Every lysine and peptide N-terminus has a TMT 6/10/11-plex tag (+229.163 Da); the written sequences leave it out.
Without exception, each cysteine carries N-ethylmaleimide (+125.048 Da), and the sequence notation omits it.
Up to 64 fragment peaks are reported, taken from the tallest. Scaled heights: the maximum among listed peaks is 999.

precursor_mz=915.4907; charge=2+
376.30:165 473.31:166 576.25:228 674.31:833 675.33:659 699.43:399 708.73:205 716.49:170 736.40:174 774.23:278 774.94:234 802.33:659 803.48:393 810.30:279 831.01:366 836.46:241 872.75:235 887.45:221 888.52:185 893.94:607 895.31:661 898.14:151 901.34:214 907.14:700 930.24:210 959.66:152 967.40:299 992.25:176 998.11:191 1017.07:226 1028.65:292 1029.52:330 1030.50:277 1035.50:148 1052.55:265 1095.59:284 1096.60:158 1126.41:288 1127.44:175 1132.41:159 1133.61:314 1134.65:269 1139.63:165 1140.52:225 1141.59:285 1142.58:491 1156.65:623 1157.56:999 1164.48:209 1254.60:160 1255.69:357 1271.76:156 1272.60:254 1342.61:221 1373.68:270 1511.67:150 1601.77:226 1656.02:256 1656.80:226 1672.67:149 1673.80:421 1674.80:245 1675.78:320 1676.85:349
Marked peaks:
  576.25 y5
  1028.65 y9
  1156.65 y10
  1271.76 y11
  674.31 b3
  1141.59 b7
  1254.60 b8
  1139.63 y10-NH3
  887.45 a5
  802.33 b4 or y7
Call: CTDQLLLLGQTDR
Assignment confidence: confident
Modifications: only the fixed ones; Monoisotopic mass: 1828.9556 Da; Error: +6.1 ppm; Share of listed intensity explained: 19%; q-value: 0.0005; Protein match: WD repeat-containing protein 11 (Wdr11, Q8K1X1); Species: Mus musculus; Neutral mass: 1828.967 Da

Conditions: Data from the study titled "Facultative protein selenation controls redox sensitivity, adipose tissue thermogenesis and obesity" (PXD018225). Origin (species): Mus musculus. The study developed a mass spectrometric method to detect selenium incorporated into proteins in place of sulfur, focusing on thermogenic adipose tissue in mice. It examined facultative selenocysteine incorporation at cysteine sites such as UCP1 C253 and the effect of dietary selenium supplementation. Protease for the digest: trypsin. The mass spectrometer used was LTQ Orbitrap Velos, with CID as the fragmentation method. Fragments were measured at unit resolution, so match them within 0.5 m/z.